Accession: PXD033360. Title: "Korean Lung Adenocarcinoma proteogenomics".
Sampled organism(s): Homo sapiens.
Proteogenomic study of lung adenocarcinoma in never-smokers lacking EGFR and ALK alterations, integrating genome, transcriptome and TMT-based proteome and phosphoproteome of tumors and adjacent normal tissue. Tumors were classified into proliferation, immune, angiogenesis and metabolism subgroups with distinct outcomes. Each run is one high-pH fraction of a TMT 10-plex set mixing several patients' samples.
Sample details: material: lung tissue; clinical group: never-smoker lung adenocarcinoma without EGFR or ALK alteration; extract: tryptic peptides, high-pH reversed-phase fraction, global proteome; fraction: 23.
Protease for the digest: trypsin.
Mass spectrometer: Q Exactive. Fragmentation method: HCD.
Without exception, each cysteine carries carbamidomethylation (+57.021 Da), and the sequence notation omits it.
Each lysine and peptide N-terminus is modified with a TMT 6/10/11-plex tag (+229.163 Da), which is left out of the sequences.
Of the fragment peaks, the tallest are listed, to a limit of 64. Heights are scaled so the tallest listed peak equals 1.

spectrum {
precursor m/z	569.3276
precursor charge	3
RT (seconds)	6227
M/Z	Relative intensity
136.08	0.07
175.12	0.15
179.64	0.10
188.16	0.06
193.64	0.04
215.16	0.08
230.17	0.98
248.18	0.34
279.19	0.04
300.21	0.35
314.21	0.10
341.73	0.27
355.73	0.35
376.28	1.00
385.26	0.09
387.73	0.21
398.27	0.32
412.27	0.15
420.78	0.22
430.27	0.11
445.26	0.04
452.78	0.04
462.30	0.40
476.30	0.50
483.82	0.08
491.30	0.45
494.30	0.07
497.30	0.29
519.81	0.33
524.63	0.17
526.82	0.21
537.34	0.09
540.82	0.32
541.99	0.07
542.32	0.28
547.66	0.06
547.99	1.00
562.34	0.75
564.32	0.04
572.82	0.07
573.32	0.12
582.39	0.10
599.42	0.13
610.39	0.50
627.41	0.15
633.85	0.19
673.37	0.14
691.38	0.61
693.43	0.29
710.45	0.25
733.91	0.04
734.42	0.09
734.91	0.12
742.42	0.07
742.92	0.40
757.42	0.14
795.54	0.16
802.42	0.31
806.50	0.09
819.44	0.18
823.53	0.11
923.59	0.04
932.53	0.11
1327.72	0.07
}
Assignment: RAGLM[+15.9949]LQEADK (0.99)
Formula: C67[13C]8H130N18[15N]2O22S; Explained intensity: 51%; Protein: Plastin-1 (PLS1, Q14651); Protein's organism: Homo sapiens; Precursor neutral mass: 1704.961 Da
Peaks accounted for: {"y(1)": 376.28, "y(2)": 491.30, "y(3)": 562.34, "y(4)": 691.38, "y(5)": 819.44, "y(6)": 932.53, "b(1)²⁺": 193.64, "b(4)": 627.41, "b(4)²⁺": 314.21, "b(5)²⁺": 387.73, "b(8)²⁺": 572.82, "y(4)-H2O": 673.37, "y(5)-NH3": 802.42, "b(3)-NH3": 497.30, "b(4)-NH3": 610.39, "b(5)-CH4SO": 710.45, "b(5)-NH3": 757.42, "b(6)-CH4SO": 823.53, "a(4)": 599.42, "parent-CH4SO³⁺": 547.99, "intact tag": 230.17}